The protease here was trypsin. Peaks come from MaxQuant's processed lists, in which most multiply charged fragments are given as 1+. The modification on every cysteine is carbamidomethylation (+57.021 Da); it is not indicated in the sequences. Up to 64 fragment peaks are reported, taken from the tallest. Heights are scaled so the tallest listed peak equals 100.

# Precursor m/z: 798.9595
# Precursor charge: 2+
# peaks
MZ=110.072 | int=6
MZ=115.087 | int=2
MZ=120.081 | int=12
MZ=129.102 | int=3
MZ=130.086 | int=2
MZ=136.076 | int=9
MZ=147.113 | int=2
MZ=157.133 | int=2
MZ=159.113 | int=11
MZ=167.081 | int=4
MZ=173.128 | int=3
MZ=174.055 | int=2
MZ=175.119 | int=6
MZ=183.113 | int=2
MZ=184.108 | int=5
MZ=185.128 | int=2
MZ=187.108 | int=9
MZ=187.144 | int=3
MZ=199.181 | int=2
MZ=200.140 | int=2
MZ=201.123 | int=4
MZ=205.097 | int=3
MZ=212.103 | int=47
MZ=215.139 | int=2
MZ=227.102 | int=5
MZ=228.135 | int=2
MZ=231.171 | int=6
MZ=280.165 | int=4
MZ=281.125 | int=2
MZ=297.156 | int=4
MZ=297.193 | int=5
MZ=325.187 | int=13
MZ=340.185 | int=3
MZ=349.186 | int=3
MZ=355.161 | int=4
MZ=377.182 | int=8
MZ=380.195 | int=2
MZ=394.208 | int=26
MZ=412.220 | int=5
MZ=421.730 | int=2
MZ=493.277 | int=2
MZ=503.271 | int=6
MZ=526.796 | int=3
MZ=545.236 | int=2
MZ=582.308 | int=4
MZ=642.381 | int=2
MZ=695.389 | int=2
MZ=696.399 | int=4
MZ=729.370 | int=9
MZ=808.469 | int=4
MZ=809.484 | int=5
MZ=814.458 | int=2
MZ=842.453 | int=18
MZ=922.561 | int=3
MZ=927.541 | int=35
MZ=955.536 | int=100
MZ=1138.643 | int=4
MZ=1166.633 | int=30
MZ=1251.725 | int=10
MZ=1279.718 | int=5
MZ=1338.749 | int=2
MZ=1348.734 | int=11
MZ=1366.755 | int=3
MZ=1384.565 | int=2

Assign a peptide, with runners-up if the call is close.
FGAARPELLPNISVL, 99%

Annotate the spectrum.
231.17 → y2
642.38 → y6
205.10 → b2
503.27 → b5
729.37 → b7
842.45 → b8
421.73 → b8++
955.54 → b9
526.80 → b10++
1166.63 → b11
1279.72 → b12
1366.76 → b13
1348.73 → b13-H2O
814.46 → a8
927.54 → a9
1138.64 → a11
1251.73 → a12
1338.75 → a13
159.11 → int. SV-CO
173.13 → int. IS-CO
183.11 → int. IS-H2O
184.11 → int. PN-CO
187.11 → int. SV
200.14 → int. NI-CO
201.12 → int. IS
212.10 → int. PN
227.10 → int. PE
228.14 → int. NI
325.19 → int. LPN
340.19 → int. PEL
412.22 → int. PNIS
120.08 → Imm-F

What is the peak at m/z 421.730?
m/z 421.730 is labelled b8++, which refers to the first 8 residues (FGAARPEL), charge 2+.

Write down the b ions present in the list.
b2, b5, b7, b8, b9, b10, b11, b12 and b13.